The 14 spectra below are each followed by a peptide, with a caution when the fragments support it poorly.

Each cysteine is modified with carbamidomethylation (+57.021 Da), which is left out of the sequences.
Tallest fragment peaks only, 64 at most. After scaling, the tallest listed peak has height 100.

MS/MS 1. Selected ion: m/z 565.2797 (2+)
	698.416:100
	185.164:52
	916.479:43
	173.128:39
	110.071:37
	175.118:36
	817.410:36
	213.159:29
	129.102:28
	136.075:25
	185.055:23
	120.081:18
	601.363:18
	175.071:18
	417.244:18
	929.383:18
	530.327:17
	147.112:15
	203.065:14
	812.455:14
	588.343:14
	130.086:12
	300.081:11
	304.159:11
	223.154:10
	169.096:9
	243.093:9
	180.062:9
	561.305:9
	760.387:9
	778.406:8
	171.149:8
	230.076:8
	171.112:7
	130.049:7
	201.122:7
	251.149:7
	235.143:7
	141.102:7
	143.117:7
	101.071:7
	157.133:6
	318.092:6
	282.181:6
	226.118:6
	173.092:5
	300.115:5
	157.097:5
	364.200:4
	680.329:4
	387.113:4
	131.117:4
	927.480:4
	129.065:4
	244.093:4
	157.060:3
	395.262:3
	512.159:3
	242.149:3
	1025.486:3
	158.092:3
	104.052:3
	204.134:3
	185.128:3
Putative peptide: DSDNPALLER [secure, 99%]
Assignments: 175.118 = y1, 304.159 = y2, 417.244 = y3, 530.327 = y4, 601.363 = y5, 698.416 = y6, 812.455 = y7, 927.480 = y8, 203.065 = b2, 318.092 = b3, 158.092 = y1-NH3, 185.055 = b2-H2O, 300.081 = b3-H2O, 512.159 = b5-NH3, 175.071 = a2, 282.181 = PAL internal, 395.262 = PALL internal

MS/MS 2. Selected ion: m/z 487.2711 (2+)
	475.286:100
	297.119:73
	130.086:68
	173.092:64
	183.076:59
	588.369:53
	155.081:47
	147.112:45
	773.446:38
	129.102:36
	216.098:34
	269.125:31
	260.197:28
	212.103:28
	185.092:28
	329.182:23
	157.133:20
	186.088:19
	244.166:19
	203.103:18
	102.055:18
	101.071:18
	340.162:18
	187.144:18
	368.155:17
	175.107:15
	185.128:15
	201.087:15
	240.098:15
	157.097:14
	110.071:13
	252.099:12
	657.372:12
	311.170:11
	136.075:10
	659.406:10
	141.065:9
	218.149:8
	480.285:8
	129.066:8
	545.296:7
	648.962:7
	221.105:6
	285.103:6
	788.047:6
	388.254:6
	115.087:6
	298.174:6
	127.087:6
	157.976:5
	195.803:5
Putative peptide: EAGGALSQIK [probable, 95%]
Assignments: 147.112 = y1, 260.197 = y2, 388.254 = y3, 475.286 = y4, 588.369 = y5, 659.406 = y6, 773.446 = y8, 201.087 = b2, 129.102 = y1-H2O, 130.086 = y1-NH3, 183.076 = b2-H2O, 240.098 = b3-H2O, 297.119 = b4-H2O, 368.155 = b5-H2O, 102.055 = a1, 173.092 = a2, 129.066 = AG internal, 157.133 = AL-CO internal, 185.128 = AL internal, 186.088 = AGG internal, 216.098 = SQ internal, 311.170 = LSQ-H2O internal, 329.182 = LSQ internal, 101.071 = immonium Q

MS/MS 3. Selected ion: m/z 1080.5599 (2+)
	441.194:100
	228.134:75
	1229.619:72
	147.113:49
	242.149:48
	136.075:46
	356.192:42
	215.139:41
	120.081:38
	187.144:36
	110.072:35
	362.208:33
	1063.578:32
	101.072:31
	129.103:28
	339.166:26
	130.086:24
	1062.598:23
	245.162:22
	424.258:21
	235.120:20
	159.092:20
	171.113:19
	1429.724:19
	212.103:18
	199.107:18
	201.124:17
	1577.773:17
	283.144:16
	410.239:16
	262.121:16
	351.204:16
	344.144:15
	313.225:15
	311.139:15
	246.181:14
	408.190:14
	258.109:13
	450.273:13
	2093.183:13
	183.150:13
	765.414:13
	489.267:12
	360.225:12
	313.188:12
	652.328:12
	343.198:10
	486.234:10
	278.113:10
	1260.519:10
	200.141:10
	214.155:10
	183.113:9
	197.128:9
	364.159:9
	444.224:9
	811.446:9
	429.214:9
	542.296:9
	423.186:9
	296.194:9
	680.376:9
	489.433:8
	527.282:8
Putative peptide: no confident match

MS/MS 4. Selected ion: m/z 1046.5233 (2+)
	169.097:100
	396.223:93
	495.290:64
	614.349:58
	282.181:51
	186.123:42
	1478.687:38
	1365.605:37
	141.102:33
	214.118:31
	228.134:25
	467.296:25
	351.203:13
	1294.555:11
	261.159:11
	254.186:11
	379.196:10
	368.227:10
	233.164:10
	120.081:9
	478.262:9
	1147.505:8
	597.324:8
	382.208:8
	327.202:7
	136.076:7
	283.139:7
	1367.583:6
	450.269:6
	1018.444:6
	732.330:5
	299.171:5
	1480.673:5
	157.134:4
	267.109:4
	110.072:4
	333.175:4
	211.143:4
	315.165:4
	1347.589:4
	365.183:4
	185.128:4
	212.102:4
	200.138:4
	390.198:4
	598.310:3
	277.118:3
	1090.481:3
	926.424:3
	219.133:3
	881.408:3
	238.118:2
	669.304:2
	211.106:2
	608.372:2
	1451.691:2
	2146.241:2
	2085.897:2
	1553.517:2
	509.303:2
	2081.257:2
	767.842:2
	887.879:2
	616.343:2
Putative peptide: unassigned

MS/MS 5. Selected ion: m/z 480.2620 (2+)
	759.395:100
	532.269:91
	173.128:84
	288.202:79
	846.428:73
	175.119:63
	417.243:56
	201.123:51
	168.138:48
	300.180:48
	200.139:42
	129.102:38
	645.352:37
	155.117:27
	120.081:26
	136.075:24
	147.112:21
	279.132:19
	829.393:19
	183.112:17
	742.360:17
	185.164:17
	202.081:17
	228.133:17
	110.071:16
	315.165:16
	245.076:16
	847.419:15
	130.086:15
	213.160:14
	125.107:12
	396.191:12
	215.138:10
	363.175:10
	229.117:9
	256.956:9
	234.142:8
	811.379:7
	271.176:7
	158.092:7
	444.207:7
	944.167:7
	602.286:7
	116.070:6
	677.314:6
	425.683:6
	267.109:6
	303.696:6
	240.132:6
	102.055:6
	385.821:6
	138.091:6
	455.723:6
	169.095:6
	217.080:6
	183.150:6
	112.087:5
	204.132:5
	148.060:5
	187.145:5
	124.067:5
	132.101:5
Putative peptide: LSNIDIER [probable, 95%]
Assignments: 175.119 = y1, 417.243 = y3, 532.269 = y4, 645.352 = y5, 759.395 = y6, 846.428 = y7, 201.123 = b2, 315.165 = b3, 158.092 = y1-NH3, 829.393 = y7-NH3, 183.112 = b2-H2O, 173.128 = a2, 200.139 = NI-CO internal, 202.081 = SN internal, 228.133 = NI internal, 229.117 = ID internal, 102.055 = immonium E, 112.087 = immonium R-NH3

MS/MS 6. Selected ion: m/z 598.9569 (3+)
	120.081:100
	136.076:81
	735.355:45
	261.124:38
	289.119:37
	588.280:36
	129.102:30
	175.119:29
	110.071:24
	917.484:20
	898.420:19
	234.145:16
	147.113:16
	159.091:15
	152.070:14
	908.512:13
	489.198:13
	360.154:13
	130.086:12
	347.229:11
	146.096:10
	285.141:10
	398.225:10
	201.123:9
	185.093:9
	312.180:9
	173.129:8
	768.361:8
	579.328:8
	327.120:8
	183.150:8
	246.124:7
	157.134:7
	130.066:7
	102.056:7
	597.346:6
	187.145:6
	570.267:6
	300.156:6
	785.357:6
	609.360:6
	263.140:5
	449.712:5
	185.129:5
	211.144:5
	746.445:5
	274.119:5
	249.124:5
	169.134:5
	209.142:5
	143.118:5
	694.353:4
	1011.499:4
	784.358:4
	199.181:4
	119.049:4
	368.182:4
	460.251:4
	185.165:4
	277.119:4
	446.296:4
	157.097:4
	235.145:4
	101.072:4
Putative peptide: unassigned

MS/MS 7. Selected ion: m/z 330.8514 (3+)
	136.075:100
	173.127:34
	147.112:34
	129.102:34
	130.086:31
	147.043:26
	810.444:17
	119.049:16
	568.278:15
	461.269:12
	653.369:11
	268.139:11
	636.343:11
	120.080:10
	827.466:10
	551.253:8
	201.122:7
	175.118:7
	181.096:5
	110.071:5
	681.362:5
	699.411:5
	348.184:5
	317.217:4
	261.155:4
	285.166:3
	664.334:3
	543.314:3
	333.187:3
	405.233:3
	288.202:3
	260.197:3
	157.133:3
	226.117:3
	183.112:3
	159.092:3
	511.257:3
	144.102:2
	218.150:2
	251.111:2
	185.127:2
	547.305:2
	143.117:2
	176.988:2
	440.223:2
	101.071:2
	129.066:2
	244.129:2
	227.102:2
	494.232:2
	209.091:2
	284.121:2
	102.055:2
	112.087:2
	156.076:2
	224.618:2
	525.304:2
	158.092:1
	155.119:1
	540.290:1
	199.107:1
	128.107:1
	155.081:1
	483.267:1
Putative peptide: YQRPEGIK [probable, 85%]
Assignments: 147.112 = y1, 260.197 = y2, 317.217 = y3, 543.314 = y5, 699.411 = y6, 827.466 = y7, 224.618 = b3++, 129.102 = y1-H2O, 130.086 = y1-NH3, 525.304 = y5-H2O, 810.444 = y7-NH3, 405.233 = y7-H2O++, 199.107 = PE-CO internal, 209.091 = PE-H2O internal, 227.102 = PE internal, 284.121 = PEG internal, 285.166 = QR internal, 440.223 = RPEG internal, 511.257 = QRPE internal, 101.071 = immonium Q, 102.055 = immonium E, 112.087 = immonium R-NH3, 136.075 = immonium Y

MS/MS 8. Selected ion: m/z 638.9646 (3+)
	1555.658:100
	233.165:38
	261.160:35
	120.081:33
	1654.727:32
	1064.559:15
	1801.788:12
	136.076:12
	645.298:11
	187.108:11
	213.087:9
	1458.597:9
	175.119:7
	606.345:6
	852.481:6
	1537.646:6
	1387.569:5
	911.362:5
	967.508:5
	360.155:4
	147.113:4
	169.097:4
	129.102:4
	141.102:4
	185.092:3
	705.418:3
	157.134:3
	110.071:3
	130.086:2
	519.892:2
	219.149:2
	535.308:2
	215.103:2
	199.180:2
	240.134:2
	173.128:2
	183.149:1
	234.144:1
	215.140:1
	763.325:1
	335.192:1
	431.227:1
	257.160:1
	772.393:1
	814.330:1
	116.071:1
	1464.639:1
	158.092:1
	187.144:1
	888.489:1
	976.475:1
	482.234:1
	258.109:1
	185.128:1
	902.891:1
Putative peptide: unassigned

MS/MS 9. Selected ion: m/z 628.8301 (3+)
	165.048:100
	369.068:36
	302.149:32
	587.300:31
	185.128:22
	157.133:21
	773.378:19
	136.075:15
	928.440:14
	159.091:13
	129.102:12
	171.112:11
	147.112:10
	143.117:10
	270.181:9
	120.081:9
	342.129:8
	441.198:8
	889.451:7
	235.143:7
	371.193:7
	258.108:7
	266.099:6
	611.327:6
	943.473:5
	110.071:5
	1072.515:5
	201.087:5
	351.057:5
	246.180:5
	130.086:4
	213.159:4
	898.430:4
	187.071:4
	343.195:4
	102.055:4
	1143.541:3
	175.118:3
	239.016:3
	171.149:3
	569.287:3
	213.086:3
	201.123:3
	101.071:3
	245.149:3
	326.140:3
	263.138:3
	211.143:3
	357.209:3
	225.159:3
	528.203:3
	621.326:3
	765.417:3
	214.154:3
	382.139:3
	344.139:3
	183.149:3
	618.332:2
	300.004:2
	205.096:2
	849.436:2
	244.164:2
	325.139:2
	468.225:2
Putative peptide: no peptide assigned

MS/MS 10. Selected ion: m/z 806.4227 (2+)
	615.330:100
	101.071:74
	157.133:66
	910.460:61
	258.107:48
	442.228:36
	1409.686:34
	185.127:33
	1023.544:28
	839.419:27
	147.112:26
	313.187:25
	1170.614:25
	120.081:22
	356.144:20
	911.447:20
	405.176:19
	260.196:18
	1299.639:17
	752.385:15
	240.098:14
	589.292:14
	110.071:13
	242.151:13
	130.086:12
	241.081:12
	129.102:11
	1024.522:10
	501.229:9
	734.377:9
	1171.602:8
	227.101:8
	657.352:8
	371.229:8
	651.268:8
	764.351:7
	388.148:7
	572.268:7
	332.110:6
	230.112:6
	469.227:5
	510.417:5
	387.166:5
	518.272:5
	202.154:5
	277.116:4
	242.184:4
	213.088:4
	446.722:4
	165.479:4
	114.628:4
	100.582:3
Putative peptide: unknown

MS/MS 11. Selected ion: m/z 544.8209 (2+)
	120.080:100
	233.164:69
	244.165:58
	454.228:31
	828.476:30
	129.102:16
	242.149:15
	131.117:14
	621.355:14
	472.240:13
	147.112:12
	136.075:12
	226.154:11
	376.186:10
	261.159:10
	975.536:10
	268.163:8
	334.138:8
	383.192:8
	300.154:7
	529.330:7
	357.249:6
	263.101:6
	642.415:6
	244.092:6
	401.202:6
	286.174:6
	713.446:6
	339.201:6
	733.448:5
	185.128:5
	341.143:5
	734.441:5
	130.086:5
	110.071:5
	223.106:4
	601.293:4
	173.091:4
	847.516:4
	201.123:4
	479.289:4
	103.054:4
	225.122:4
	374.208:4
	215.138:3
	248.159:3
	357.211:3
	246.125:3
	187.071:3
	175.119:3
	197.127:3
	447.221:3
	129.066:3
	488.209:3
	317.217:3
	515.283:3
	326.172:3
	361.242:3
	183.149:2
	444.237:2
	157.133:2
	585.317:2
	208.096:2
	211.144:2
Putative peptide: IFDALTALPK [secure, 99%]
Assignments: 147.112 = y1, 244.165 = y2, 357.249 = y3, 529.330 = y5, 642.415 = y6, 713.446 = y7, 828.476 = y8, 975.536 = y9, 261.159 = b2, 376.186 = b3, 447.221 = b4, 129.102 = y1-H2O, 130.086 = y1-NH3, 226.154 = y2-H2O, 233.164 = a2, 157.133 = AL-CO internal, 173.091 = TA internal, 183.149 = LP-CO internal, 185.128 = AL internal, 187.071 = DA internal, 197.127 = LT-H2O internal, 211.144 = LP internal, 215.138 = LT internal, 263.101 = FD internal, 268.163 = ALT-H2O internal, 286.174 = ALT internal, 300.154 = DAL internal, 334.138 = FDA internal, 357.211 = ALTA internal, 401.202 = DALT internal, 120.080 = immonium F

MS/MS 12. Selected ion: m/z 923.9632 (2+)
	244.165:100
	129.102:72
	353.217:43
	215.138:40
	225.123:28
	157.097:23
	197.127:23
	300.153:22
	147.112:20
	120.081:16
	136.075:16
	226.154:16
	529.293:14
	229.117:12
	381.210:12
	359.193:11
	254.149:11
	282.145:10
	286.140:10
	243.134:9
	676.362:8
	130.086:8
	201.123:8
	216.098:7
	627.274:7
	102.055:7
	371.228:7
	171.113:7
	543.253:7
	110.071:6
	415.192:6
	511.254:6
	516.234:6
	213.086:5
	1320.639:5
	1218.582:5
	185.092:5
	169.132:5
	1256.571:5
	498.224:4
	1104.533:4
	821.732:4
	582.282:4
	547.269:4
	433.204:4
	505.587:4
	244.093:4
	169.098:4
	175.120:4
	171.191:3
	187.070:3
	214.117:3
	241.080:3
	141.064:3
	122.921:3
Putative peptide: EIGVETGGSNVQFGIDPK [probable, 90%]
Assignments: 147.112 = y1, 244.165 = y2, 359.193 = y3, 529.293 = y5, 676.362 = y6, 243.134 = b2, 300.153 = b3, 129.102 = y1-H2O, 130.086 = y1-NH3, 226.154 = y2-H2O, 225.123 = b2-H2O, 282.145 = b3-H2O, 381.210 = b4-H2O, 102.055 = a1, 215.138 = a2, 157.097 = GV internal, 171.113 = IG internal, 185.092 = DP-CO internal, 201.123 = VE-CO internal, 213.086 = DP internal, 214.117 = NV internal, 216.098 = TGG internal, 229.117 = VE internal, 286.140 = GVE internal, 433.204 = FGID internal, 120.081 = immonium F

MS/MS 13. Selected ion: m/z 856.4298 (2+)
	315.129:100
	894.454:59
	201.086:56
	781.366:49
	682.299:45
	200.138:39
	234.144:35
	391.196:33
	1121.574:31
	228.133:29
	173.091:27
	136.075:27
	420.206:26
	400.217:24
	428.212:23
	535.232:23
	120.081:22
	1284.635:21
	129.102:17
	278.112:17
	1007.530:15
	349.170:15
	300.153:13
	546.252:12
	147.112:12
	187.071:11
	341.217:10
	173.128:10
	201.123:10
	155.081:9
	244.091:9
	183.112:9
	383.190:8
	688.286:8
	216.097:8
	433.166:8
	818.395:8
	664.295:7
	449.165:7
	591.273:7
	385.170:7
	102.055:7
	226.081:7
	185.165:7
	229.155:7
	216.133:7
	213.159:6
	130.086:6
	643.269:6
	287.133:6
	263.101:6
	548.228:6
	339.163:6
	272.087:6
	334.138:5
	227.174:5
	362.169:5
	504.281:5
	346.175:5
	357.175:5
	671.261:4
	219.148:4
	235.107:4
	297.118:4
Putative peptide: unidentified

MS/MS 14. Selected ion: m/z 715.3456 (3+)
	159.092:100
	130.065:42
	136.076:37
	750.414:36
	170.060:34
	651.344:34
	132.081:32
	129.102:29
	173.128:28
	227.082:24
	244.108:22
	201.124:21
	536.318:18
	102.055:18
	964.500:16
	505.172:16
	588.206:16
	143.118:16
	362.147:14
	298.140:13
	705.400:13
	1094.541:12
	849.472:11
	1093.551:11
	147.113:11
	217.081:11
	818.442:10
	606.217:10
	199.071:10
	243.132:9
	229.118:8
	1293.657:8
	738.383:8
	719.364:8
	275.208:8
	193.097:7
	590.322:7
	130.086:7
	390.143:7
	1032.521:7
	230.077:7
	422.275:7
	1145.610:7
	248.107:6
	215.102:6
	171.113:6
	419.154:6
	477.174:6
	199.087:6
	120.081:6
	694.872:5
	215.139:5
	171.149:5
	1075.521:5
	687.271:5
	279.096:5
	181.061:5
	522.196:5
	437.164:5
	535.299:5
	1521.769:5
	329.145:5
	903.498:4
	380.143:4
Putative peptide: unassigned

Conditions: The sample was digested using trypsin. Acquisition instrument: Q Exactive. Fragment m/z values are singly charged equivalents where a charge could be assigned, and as recorded otherwise.